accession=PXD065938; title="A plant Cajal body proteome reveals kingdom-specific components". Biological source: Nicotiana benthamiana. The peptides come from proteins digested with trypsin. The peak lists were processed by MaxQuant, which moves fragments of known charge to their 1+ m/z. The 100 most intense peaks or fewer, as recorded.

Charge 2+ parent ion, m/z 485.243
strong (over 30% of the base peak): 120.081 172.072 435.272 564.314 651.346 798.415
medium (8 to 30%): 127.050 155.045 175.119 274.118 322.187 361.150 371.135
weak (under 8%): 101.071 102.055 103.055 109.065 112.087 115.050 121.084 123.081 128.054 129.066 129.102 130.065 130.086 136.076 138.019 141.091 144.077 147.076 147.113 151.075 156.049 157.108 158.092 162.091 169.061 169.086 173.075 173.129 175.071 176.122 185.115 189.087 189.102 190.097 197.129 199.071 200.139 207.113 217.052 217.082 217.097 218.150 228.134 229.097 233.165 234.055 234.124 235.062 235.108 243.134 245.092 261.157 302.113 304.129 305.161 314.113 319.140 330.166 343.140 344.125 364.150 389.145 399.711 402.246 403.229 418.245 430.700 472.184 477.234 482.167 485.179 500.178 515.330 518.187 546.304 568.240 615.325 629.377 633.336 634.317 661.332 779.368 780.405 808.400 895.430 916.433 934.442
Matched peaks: [(175.119, "y1+"), (322.187, "y2+"), (435.272, "y3+"), (564.314, "y4+"), (651.346, "y5+"), (798.415, "y6+"), (399.711, "y6++"), (172.072, "b2+"), (319.140, "b3+"), (157.108, "y1-H2O+"), (158.092, "y1-NH3+"), (305.161, "y2-NH3+"), (418.245, "y3-NH3+"), (546.304, "y4-H2O+"), (633.336, "y5-H2O+"), (634.317, "y5-NH3+"), (780.405, "y6-H2O+"), (895.430, "y7-NH3+"), (155.045, "b2-NH3+"), (302.113, "b3-NH3+"), (389.145, "b4-NH3+"), (518.187, "b5-NH3+"), (144.077, "a2+"), (189.087, "int SE-CO"), (199.071, "int SE-H2O"), (207.113, "int FS-CO"), (217.082, "int SE"), (217.097, "int FS-H2O"), (235.108, "int FS"), (243.134, "int EL"), (330.166, "int SEL"), (364.150, "int FSE"), (477.234, "int FSEL"), (102.055, "imm E"), (112.087, "imm R-NH3"), (120.081, "imm F"), (121.084, "imm F iso1"), (156.049, "b2-NH3+ iso1"), (173.075, "b2+ iso1"), (176.122, "y1+ iso1")]
Sequence: GNFSELFR
ID confidence: almost certain
Could also be: none
Theoretical neutral mass: 968.4716 Da; Share of listed intensity explained: 78%; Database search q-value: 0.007; Order not shown by the fragments: G1-N2